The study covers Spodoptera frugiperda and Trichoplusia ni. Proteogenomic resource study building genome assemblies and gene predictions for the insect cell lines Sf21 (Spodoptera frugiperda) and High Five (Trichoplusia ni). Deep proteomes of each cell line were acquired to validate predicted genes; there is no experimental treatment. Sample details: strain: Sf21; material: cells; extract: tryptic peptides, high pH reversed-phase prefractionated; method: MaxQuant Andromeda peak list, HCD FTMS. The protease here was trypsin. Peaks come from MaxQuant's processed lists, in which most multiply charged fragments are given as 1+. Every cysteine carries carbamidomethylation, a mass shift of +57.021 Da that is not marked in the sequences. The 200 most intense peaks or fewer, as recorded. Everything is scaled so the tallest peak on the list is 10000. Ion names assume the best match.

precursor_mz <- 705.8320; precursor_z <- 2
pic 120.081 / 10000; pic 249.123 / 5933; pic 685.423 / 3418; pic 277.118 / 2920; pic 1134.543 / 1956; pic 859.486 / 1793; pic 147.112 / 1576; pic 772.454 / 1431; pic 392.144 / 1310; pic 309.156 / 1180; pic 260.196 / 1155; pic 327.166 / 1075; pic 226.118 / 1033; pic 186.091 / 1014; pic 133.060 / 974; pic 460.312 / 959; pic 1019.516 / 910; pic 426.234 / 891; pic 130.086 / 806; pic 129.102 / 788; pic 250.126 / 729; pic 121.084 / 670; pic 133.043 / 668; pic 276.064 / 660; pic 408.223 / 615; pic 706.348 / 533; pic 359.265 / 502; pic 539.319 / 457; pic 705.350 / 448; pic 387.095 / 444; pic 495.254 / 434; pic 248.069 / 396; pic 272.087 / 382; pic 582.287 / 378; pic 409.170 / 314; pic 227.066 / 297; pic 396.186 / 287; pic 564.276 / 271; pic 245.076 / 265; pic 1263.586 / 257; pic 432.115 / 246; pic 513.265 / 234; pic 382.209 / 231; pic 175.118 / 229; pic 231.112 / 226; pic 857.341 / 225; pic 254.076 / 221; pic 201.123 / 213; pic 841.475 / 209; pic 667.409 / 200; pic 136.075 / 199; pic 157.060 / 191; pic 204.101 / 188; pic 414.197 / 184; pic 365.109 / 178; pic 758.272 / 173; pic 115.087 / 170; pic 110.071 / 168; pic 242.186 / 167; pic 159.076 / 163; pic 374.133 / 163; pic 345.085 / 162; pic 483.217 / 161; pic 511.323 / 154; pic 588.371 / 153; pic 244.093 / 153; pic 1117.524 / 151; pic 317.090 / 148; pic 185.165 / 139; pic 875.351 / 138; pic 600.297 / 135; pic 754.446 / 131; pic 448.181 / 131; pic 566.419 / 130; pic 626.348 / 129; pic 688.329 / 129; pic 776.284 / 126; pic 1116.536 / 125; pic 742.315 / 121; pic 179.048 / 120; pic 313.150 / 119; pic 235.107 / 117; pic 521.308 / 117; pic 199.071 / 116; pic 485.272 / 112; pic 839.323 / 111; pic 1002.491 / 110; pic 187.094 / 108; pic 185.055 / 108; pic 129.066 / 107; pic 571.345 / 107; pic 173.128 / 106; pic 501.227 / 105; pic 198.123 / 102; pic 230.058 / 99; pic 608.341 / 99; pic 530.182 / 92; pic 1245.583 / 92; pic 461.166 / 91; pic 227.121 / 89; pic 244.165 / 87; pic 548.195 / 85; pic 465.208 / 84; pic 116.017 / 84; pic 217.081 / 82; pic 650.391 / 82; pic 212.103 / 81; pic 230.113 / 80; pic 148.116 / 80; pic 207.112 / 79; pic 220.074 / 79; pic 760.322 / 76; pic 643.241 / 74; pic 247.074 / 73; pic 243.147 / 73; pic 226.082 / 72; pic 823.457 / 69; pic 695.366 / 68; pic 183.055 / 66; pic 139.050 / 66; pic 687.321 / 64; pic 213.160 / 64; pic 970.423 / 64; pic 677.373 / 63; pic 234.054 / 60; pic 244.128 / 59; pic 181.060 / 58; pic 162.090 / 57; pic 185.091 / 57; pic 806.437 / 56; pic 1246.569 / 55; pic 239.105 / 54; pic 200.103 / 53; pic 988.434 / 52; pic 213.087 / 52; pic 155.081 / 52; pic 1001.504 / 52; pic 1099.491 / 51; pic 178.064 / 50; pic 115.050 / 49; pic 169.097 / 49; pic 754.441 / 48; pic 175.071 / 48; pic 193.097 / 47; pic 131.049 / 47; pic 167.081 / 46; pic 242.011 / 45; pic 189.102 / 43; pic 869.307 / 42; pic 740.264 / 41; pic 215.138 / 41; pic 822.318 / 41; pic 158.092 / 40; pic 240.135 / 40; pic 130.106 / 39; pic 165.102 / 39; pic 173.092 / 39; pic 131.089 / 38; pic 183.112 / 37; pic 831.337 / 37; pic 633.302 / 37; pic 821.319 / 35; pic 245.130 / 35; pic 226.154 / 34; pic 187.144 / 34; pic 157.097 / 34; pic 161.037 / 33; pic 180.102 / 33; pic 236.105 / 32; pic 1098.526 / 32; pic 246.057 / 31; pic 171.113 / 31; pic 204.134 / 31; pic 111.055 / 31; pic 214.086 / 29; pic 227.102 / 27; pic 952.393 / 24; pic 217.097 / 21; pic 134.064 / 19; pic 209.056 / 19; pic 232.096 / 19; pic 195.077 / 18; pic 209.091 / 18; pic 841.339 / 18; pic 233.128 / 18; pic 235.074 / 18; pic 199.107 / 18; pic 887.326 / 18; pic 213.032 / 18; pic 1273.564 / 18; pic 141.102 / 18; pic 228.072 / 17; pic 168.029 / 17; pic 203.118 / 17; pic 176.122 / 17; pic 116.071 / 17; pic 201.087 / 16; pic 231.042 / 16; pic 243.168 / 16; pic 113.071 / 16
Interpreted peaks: 147.112 y1 +K | 260.196 y2 +I | 359.265 y3 +V | 460.312 y4 +T | 588.371 y5 +Q | 685.423 y6 +P | 772.454 y7 +S | 859.486 y8 +S | 1019.516 y9 +C | 1134.543 y10 +D | 1263.586 y11 +E | 277.118 b2 +FE | 392.144 b3 +D | 129.102 y1-H2O | 130.086 y1-NH3 | 242.186 y2-H2O | 243.168 y2-NH3 | 571.345 y5-NH3 | 667.409 y6-H2O | 754.446 y7-H2O | 841.475 y8-H2O | 1001.504 y9-H2O | 1002.491 y9-NH3 | 1116.536 y10-H2O | 1117.524 y10-NH3 | 1245.583 y11-H2O | 1246.569 y11-NH3 | 374.133 b3-H2O | 249.123 a2 | 157.060 int. SS-H2O | 157.097 int. SP-CO | 167.081 int. SP-H2O | 173.128 int. TV-CO | 175.071 int. SS | 183.112 int. TV-H2O | 185.091 int. SP | 185.165 int. VI-CO | 198.123 int. PQ-CO | 201.123 int. TV | 212.103 int. QT-H2O | 213.160 int. VI | 217.081 int. ED-CO | 220.074 int. CS-CO | 226.118 int. PQ | 227.066 int. ED-H2O | 230.058 int. CS-H2O | 230.113 int. QT | 245.076 int. ED | 248.069 int. CS | 276.064 int. DC | 309.156 int. PQT-H2O | 313.150 int. SPQ | 327.166 int. PQT | 414.197 int. SPQT | 426.234 int. PQTV | 539.319 int. PQTVI | 120.081 Imm-F | 133.043 Imm-C(cam) | 121.084 Imm-F iso1 | 130.106 y1-H2O iso1 | 131.089 y1-NH3 iso1 | 148.116 y1 iso1 | 228.072 int. ED-H2O iso1 | 250.126 a2 iso1
Candidates:
  FEDCSSPQTVIK (0.99)
Precursor error: -0.2 ppm; Share of listed intensity explained: 75%; Bonds covered: 11 of 11; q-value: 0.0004; Residues the ladder does not order: none